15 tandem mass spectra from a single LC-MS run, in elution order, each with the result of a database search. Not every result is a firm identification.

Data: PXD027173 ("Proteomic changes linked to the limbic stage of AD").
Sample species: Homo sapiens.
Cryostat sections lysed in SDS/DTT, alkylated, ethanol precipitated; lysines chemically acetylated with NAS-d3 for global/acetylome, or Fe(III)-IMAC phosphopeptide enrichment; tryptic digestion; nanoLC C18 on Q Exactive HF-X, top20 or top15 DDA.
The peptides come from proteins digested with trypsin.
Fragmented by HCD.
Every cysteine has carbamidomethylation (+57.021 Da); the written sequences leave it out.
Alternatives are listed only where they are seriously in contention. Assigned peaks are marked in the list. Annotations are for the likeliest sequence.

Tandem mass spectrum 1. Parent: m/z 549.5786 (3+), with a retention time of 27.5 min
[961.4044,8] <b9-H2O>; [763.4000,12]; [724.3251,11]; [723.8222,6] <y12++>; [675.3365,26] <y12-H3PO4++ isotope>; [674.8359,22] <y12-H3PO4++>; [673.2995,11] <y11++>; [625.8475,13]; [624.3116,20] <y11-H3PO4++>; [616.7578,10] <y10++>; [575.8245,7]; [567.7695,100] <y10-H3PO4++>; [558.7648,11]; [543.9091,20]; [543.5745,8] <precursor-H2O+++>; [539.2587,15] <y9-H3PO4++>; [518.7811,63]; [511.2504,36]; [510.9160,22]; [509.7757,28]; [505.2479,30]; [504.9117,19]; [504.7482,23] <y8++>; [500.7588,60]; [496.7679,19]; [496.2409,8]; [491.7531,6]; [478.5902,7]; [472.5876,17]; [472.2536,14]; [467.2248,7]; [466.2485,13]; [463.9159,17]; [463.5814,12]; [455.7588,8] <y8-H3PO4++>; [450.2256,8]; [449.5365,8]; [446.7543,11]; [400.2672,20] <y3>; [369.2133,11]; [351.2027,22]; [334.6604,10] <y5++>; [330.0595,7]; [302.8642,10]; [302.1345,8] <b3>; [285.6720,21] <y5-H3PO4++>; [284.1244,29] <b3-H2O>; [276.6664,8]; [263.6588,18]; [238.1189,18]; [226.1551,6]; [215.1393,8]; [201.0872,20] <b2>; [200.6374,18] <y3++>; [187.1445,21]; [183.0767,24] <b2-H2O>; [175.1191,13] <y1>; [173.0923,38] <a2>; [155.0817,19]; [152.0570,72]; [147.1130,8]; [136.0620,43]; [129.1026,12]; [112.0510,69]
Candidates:
1. EATLGS[+79.9663]PKDTS[+79.9663]PKR	more likely than not, 75%
2. EATLGS[+79.9663]PKDT[+79.9663]SPKR	less likely, 25%
The site of the modification is ambiguous.
Protein match: Ankyrin-2 (ANK2, Q01484)
Precursor neutral mass: 1645.714 Da

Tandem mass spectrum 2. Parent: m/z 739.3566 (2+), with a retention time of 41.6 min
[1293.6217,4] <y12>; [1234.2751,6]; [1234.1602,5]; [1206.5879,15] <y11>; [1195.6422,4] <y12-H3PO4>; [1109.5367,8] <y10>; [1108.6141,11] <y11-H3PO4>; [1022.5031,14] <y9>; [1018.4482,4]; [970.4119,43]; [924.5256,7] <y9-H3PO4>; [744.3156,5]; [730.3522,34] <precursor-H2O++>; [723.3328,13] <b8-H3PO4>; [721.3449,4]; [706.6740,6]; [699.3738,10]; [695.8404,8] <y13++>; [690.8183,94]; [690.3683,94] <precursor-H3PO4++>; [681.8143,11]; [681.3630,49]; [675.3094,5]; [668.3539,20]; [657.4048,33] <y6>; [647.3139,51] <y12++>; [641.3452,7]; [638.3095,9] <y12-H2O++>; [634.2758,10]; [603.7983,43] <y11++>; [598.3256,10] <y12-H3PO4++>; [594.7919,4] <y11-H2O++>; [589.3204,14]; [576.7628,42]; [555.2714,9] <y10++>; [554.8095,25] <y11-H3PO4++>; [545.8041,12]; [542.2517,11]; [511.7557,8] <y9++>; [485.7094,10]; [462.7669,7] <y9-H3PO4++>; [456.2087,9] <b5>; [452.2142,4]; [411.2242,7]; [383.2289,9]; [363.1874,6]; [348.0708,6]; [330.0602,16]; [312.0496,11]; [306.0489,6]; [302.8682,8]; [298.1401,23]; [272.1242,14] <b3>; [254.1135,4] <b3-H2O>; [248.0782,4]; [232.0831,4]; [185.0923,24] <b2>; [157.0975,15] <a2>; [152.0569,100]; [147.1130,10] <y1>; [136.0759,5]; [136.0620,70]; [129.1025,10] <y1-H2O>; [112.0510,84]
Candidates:
1. SPSPSPTS[+79.9663]PGSLRK	highly likely, 85%
2. SPSPSPT[+79.9663]SPGSLRK	less likely, 15%
The site of the modification is ambiguous.
Protein match: Serine/threonine-protein kinase DCLK1 (DCLK1, O15075)
Precursor neutral mass: 1476.699 Da

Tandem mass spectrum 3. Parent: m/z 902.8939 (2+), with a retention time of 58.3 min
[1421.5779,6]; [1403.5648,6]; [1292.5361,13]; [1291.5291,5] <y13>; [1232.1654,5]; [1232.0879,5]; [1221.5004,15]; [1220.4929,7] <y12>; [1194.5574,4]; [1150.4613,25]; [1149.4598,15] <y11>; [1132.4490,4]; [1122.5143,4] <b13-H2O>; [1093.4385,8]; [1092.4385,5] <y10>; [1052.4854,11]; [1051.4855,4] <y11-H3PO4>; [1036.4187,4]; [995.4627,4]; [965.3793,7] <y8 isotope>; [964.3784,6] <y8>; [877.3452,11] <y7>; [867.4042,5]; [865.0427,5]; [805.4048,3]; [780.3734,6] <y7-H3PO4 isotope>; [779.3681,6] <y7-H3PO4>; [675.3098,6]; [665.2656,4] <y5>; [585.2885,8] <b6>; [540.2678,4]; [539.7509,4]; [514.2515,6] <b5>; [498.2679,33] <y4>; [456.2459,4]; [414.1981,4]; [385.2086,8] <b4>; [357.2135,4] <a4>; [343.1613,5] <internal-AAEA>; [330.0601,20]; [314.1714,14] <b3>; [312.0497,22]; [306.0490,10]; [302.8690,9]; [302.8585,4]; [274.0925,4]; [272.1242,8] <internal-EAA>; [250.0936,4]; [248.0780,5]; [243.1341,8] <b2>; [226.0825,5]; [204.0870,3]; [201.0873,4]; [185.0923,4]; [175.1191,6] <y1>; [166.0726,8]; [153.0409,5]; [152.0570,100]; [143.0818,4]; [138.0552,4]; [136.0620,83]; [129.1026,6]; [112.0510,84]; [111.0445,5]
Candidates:
1. LEAAEAAGGASPDS[+79.9663]PPER	almost certain, 99%
Protein match: Voltage-dependent calcium channel beta subunit-associated regulatory protein (CBARP, Q8N350)
Precursor neutral mass: 1803.773 Da

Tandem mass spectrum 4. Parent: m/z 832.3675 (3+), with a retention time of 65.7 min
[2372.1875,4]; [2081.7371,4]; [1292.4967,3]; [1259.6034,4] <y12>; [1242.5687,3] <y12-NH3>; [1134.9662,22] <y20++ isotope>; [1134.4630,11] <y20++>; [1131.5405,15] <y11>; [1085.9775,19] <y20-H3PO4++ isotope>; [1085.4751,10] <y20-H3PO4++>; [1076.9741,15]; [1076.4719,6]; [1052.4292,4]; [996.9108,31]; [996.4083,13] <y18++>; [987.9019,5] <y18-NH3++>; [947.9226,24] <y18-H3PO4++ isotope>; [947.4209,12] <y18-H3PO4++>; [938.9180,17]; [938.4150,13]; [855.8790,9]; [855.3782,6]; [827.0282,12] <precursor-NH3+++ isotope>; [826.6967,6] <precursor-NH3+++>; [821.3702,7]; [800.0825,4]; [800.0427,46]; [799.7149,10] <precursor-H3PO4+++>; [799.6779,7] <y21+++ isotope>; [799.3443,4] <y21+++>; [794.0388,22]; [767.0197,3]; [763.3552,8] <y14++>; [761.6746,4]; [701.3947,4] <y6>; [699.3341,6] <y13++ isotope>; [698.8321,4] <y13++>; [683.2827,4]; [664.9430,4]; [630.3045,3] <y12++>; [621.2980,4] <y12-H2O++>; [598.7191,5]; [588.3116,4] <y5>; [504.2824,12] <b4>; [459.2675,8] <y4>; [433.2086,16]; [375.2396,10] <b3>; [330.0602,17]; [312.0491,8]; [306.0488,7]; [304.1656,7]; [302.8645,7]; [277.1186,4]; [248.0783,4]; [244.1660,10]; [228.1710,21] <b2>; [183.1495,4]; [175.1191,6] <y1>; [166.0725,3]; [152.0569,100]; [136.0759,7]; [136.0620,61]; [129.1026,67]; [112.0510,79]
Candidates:
1. VKFEPS[+79.9663]SDEHQGGSNDIEGINR	about even, 55%
2. VKFEPSS[+79.9663]DEHQGGSNDIEGINR	about even, 45%
The site of the modification is ambiguous.
Protein match: Transmembrane protein 132B (TMEM132B, Q14DG7)
Precursor neutral mass: 2494.081 Da

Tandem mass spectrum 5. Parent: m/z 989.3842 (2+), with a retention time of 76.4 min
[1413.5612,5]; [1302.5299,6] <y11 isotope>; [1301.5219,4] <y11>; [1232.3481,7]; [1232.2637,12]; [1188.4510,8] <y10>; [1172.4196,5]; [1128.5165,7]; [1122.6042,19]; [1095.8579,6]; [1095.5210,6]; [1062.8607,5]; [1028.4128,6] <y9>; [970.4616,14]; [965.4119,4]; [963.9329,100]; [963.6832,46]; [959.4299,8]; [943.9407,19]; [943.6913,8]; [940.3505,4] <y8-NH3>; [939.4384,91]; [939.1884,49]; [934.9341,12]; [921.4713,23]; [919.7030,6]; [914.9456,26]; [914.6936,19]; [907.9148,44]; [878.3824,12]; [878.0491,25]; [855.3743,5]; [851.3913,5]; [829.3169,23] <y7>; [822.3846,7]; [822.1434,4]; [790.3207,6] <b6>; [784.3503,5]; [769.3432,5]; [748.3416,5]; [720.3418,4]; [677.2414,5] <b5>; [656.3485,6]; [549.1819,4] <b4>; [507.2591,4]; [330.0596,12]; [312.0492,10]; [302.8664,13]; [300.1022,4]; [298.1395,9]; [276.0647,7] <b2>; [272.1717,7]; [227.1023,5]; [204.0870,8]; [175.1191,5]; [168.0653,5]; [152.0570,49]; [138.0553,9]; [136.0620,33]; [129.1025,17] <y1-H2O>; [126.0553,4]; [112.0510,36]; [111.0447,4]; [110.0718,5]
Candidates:
1. DCLCQLCAQPM[+15.9949]SSS[+79.9663]PK	about even, 55%
2. DCLCQLCAQPM[+15.9949]SS[+79.9663]SPK	less likely, 20%
3. DCLCQLCAQPM[+15.9949]S[+79.9663]SSPK	less likely, 10%
The site of the modification is ambiguous.
Protein match: Actin-binding LIM protein 1 (ABLIM1, O14639)
Precursor neutral mass: 1976.754 Da

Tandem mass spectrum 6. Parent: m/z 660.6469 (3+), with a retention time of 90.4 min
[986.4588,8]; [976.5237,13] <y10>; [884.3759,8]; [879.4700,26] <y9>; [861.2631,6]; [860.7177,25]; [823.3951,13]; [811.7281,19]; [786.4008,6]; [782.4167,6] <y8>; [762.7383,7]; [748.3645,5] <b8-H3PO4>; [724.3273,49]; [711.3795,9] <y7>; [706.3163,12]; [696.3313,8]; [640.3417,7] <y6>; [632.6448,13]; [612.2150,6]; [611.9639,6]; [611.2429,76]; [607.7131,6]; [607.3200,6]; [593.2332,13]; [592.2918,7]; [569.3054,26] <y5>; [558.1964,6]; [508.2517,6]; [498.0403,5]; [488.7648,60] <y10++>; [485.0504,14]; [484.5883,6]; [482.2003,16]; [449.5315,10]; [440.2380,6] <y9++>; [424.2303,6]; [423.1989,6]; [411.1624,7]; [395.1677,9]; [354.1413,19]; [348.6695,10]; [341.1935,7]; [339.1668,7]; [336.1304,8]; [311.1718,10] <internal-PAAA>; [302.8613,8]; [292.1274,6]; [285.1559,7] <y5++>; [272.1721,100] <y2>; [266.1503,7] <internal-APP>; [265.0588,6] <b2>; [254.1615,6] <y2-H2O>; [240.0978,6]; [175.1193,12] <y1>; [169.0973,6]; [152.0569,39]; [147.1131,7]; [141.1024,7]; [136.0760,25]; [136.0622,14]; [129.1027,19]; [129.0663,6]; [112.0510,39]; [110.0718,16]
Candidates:
1. S[+79.9663]PDLPNAASAPPAAAPEAPR	almost certain, 98%
Protein match: Protein phosphatase 1J (PPM1J, Q5JR12)
Precursor neutral mass: 1978.919 Da

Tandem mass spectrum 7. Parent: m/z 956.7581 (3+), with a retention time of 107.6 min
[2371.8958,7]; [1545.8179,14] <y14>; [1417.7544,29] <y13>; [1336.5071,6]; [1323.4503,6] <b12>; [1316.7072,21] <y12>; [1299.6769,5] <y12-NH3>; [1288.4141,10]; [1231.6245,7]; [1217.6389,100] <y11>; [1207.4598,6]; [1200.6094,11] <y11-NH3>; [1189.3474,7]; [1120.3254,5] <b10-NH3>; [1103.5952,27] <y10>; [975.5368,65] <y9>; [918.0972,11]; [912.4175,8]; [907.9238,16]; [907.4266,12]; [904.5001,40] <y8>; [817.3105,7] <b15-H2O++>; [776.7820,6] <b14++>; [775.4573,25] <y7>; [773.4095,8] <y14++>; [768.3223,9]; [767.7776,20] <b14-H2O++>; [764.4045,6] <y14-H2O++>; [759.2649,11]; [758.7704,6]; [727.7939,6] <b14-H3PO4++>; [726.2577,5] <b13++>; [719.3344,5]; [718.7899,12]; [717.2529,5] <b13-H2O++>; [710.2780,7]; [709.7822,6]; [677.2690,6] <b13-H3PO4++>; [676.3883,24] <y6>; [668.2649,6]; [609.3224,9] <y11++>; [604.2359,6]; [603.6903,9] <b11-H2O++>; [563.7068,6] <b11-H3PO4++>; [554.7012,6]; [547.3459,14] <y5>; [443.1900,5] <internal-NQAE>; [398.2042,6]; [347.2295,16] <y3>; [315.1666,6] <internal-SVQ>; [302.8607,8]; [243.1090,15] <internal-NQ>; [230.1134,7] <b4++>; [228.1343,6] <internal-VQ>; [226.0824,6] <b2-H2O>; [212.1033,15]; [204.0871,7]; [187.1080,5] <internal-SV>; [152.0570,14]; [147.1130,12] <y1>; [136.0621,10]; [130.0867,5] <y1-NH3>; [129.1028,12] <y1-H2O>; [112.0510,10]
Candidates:
1. QDKSS[+79.9663]GAS[+79.9663]SESVQTVNQAEVESLTVK	less likely, 20%
2. QDKS[+79.9663]S[+79.9663]GASSESVQTVNQAEVESLTVK	less likely, 20%
3. QDKS[+79.9663]SGAS[+79.9663]SESVQTVNQAEVESLTVK	less likely, 15%
4. QDKSS[+79.9663]GASS[+79.9663]ESVQTVNQAEVESLTVK	less likely, 15%
The site of the modification is ambiguous.
Precursor neutral mass: 2867.252 Da

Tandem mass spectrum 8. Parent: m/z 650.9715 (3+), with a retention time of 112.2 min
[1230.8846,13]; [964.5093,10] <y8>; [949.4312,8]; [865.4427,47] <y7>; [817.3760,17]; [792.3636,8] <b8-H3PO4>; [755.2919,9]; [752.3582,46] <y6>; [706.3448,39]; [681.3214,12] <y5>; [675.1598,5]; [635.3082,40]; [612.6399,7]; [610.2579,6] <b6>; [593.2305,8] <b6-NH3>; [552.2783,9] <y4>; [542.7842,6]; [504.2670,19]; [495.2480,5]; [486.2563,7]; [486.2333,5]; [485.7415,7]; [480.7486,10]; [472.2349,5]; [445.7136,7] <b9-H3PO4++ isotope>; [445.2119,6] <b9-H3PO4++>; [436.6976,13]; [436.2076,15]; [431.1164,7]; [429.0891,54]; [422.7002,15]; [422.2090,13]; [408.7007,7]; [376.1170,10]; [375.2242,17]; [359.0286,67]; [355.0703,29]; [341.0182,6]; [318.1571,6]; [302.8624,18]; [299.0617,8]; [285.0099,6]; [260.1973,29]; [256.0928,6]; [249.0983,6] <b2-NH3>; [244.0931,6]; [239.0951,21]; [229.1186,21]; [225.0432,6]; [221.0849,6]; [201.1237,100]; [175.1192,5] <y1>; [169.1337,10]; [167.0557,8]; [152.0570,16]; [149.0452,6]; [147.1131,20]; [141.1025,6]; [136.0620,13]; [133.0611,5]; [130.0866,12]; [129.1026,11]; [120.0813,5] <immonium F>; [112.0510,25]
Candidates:
1. QHASDALS[+79.9663]PVLAEETFR	almost certain, 99%
Protein match: Trafficking kinesin-binding protein 2 (TRAK2, O60296)
Precursor neutral mass: 1949.893 Da

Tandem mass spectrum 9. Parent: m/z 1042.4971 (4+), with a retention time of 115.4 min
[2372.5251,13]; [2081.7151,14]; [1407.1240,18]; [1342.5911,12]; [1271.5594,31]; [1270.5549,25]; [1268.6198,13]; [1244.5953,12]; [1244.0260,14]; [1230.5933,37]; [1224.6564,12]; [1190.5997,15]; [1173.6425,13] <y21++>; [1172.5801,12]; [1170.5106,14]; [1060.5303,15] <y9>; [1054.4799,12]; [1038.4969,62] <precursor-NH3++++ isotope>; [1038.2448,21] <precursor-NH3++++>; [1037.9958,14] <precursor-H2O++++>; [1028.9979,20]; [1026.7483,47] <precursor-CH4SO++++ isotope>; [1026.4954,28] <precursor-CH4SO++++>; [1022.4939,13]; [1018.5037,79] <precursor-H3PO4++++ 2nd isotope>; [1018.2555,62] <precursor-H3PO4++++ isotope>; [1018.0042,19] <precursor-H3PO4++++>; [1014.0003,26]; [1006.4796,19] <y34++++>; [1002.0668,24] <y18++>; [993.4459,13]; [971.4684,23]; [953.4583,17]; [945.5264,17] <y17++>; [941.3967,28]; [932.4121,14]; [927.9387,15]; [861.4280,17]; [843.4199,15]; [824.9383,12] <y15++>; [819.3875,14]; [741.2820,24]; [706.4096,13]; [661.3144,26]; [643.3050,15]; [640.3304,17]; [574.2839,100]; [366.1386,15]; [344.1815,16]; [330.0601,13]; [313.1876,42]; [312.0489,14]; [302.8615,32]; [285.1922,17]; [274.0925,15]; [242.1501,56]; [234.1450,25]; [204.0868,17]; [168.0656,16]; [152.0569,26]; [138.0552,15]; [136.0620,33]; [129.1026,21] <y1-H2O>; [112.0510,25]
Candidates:
1. GSY[+79.9663]M[+15.9949]EVEDNRSQVETDDLILKPGVVHVIDVDRGEEK	less likely, 25%
2. GS[+79.9663]YM[+15.9949]EVEDNRSQVETDDLILKPGVVHVIDVDRGEEK	less likely, 15%
3. GSYM[+15.9949]EVEDNRS[+79.9663]QVETDDLILKPGVVHVIDVDRGEEK	less likely, 10%
4. GSYM[+15.9949]EVEDNRSQVET[+79.9663]DDLILKPGVVHVIDVDRGEEK	less likely, 5%
The site of the modification is ambiguous.
Precursor neutral mass: 4165.959 Da

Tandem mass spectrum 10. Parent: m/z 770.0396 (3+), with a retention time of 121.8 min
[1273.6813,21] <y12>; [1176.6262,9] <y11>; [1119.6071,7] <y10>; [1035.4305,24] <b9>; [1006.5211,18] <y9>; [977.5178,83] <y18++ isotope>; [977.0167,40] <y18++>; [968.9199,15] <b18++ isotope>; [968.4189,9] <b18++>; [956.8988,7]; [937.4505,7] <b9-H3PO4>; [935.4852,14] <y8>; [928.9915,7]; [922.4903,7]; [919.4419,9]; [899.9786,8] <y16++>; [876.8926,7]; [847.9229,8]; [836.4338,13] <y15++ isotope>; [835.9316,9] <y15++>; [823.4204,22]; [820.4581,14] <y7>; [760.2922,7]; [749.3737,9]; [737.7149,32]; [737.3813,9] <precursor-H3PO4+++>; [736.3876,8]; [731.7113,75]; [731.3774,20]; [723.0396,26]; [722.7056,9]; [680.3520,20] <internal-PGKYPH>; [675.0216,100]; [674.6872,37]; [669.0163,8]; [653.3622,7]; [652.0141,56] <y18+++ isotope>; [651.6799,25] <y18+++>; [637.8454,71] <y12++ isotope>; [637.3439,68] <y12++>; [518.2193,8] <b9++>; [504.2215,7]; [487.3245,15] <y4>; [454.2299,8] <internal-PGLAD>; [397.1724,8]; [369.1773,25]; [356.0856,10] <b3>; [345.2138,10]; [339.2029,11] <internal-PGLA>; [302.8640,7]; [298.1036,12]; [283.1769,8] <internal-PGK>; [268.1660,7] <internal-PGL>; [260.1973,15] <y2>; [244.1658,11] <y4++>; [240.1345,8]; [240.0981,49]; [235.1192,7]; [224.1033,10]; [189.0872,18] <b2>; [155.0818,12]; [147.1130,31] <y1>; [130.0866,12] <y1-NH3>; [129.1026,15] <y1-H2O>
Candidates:
1. STS[+79.9663]PGKYPHPGLADFADNLIK	highly likely, 95%
Protein match: Rho guanine nucleotide exchange factor TIAM2 (TIAM2, Q8IVF5)
Precursor neutral mass: 2307.097 Da

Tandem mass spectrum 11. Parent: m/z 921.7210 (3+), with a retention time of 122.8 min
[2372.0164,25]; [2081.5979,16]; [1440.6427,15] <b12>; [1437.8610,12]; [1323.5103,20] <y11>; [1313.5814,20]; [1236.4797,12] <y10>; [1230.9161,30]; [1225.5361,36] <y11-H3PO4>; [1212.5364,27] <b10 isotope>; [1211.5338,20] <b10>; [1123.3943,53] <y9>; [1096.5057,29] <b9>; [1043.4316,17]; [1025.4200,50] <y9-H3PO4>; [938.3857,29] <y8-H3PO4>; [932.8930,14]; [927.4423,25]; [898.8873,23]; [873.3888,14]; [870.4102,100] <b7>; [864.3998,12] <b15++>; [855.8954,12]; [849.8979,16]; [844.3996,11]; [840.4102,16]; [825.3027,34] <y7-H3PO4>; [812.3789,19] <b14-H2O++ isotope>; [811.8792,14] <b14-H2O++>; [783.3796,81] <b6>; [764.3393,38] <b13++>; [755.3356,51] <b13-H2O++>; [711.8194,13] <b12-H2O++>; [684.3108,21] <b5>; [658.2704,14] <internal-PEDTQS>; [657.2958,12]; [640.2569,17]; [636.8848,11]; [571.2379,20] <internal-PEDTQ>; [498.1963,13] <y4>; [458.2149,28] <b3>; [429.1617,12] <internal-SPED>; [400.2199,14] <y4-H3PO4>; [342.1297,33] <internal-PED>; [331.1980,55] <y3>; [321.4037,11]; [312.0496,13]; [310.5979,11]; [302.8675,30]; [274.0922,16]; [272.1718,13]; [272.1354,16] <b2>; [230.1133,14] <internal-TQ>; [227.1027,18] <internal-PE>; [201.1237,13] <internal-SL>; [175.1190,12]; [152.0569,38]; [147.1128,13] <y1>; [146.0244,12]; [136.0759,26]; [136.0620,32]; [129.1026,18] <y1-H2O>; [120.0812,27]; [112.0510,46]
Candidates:
1. DRWPEVSPEDTQSLSLS[+79.9663]EES[+79.9663]PSK	almost certain, 99%
Protein match: Microtubule-associated protein 1A (MAP1A, P78559)
Precursor neutral mass: 2762.141 Da

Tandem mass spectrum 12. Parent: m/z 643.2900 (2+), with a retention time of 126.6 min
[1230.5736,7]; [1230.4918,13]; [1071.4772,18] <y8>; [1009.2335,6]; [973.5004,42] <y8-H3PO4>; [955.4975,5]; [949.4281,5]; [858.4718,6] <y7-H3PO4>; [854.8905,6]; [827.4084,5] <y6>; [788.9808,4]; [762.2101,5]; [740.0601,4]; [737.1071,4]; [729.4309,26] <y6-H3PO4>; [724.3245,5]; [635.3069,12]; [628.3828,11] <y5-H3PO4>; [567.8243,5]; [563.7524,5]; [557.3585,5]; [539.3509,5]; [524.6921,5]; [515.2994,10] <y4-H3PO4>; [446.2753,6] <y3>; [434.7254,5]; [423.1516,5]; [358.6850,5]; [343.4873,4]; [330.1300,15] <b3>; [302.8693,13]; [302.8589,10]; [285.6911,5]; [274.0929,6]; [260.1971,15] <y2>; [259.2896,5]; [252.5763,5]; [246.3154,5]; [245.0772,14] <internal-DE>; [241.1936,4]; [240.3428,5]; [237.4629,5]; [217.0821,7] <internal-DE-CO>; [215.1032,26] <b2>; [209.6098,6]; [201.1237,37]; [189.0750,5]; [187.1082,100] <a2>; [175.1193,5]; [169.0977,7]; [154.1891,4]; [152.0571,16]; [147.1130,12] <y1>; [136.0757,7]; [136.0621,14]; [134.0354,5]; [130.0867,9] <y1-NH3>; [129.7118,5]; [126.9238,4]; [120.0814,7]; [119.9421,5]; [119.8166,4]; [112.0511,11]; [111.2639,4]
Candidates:
1. DVDETIS[+79.9663]WIK	almost certain, 98%
Protein match: Spectrin alpha chain, non-erythrocytic 1 (SPTAN1, Q13813)
Precursor neutral mass: 1284.565 Da

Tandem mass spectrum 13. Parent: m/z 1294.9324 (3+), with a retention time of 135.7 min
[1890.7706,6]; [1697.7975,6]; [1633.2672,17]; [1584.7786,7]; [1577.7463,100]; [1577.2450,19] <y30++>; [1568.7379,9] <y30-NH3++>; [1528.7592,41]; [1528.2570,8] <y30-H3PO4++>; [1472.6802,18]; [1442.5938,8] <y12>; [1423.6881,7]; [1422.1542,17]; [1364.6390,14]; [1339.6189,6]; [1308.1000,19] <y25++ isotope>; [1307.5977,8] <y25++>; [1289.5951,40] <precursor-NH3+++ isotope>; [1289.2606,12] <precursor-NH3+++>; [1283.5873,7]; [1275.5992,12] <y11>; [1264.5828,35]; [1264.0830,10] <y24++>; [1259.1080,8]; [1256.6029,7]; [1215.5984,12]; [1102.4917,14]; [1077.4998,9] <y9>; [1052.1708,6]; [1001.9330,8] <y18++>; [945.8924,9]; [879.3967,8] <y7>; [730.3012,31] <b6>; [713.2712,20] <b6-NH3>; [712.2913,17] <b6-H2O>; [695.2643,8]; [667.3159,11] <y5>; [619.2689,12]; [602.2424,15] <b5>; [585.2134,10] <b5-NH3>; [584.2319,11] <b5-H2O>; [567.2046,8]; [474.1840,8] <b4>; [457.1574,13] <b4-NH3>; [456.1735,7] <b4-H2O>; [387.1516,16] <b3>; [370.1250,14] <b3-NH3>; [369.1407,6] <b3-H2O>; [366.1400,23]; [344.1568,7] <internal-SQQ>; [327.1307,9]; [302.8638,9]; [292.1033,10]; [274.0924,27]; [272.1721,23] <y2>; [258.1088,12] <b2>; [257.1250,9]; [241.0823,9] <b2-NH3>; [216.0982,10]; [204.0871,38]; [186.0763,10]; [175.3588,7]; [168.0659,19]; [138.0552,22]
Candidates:
1. QEESQQPLTDLSPAGVTVLGAFGDS[+79.9663]PTPTPDHEEPR	highly likely, 85%
Protein match: PILR alpha-associated neural protein (PIANP, Q8IYJ0)
Precursor neutral mass: 3881.775 Da

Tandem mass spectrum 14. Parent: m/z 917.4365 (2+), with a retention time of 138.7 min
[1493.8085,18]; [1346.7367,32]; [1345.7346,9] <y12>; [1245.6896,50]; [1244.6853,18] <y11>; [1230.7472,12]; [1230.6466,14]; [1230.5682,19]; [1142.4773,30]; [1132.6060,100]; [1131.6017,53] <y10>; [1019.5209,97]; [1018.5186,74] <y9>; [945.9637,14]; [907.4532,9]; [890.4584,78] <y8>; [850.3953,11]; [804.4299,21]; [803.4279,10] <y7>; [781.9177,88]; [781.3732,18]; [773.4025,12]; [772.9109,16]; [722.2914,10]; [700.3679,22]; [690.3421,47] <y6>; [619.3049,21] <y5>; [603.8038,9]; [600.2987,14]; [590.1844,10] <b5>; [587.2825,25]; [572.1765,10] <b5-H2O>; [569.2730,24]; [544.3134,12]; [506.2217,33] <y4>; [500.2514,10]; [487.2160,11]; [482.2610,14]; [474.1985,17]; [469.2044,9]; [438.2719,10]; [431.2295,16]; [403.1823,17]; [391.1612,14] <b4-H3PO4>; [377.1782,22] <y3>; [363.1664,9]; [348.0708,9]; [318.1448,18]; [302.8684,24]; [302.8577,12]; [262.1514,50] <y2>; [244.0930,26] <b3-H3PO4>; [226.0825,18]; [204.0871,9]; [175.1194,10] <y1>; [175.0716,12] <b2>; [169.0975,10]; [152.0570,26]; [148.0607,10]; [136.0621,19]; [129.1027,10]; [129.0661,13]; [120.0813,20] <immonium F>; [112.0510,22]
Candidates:
1. SSS[+79.9663]FTLLQSLAIEDSR	highly likely, 90%
2. S[+79.9663]SSFTLLQSLAIEDSR	less likely, 5%
The site of the modification is ambiguous.
Protein match: Probable E3 ubiquitin-protein ligase HECTD4 (HECTD4, Q9Y4D8)
Precursor neutral mass: 1832.858 Da

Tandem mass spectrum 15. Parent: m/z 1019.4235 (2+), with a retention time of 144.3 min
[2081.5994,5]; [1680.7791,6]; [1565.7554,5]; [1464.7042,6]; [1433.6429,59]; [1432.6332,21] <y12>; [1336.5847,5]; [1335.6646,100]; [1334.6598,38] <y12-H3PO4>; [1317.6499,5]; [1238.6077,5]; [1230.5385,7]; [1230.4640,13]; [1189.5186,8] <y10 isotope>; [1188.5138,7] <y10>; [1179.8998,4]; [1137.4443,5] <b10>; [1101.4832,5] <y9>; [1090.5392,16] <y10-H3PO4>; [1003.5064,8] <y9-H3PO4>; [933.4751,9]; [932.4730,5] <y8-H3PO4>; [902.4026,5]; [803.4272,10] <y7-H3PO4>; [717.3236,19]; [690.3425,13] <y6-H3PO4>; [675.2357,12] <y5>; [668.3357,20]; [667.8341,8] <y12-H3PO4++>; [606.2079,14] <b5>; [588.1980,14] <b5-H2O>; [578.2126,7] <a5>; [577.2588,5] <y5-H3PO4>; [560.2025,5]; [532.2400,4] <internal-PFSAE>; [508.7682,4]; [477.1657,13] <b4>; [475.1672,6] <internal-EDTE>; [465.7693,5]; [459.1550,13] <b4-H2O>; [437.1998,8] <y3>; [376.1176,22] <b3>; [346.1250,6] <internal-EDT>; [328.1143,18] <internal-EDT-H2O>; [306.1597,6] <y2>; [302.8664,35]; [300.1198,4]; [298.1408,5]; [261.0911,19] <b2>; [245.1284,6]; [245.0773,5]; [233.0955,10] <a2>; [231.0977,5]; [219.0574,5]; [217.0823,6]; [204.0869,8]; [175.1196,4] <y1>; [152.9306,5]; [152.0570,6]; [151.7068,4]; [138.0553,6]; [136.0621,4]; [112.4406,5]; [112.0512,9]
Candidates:
1. MEDTEPFSAELLS[+79.9663]AMMR	almost certain, 99%
Protein match: Guanine nucleotide-binding protein G(o) subunit alpha (GNAO1, P09471)
Precursor neutral mass: 2036.832 Da